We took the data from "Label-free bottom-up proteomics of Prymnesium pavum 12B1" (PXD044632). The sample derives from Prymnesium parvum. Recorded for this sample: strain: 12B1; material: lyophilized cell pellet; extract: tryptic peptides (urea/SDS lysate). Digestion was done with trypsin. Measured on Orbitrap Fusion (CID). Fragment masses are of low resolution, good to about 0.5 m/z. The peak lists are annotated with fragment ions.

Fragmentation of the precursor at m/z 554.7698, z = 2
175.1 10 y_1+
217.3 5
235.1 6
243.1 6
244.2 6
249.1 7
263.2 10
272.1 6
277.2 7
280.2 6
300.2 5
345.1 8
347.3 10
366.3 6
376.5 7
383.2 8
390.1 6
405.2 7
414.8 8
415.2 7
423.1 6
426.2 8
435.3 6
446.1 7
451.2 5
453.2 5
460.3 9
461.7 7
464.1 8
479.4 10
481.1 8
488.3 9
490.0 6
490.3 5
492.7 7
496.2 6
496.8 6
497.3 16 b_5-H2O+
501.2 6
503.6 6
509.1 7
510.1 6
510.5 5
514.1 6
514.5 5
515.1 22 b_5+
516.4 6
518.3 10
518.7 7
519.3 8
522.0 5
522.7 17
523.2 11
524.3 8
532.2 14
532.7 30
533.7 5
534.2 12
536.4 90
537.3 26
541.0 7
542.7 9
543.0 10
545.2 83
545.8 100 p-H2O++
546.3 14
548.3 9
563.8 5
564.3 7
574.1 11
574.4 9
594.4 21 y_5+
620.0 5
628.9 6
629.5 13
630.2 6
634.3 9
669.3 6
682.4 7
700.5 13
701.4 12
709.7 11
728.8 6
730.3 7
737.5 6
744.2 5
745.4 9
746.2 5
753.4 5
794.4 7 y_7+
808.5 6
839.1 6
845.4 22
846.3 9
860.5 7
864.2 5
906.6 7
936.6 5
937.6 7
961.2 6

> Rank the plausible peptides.
EGQSLGYAQR (0.98)